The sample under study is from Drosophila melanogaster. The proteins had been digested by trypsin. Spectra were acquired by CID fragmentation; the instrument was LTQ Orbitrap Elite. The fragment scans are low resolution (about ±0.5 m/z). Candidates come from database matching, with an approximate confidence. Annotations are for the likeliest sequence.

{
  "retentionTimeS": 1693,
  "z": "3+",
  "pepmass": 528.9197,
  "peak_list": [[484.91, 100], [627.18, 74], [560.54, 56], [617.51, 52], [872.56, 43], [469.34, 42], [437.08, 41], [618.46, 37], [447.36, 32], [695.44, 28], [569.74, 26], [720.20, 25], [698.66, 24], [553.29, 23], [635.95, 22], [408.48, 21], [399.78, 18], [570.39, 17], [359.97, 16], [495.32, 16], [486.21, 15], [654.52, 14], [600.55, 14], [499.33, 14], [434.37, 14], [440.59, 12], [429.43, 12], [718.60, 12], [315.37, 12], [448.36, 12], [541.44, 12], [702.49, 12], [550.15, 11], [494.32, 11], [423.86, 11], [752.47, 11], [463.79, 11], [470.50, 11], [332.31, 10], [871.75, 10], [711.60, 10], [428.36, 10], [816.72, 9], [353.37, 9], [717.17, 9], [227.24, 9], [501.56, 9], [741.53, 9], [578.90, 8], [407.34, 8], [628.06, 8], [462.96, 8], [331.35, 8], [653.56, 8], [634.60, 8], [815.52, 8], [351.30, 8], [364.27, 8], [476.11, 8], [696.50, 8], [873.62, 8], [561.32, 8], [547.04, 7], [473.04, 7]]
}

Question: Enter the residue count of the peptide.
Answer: Residue count: 16.

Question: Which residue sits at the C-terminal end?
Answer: It is lysine (K).

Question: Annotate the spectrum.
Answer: 332.31 (y3), 447.36 (y4), 560.54 (y5), 617.51 (y6), 718.60 (y7), 359.97 (y7++), 635.95 (y13++), 469.34 (b5), 695.44 (b7), 752.47 (b8), 434.37 (b9++), 484.91 (b10++), 627.18 (b13++ or y13-H2O++), 720.20 (b15++ or y15-H2O++), 448.36 (y4 isotope), 470.50 (b5 isotope), 696.50 (b7 isotope)

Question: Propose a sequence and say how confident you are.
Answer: KGEPGPEGDTGLDGQK
Confidence: 0.99

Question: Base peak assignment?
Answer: The signal at m/z 484.91 is annotated b10++: the first 10 residues (KGEPGPEGDT), charge 2+.

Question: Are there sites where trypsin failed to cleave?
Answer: The count is 1, after K1.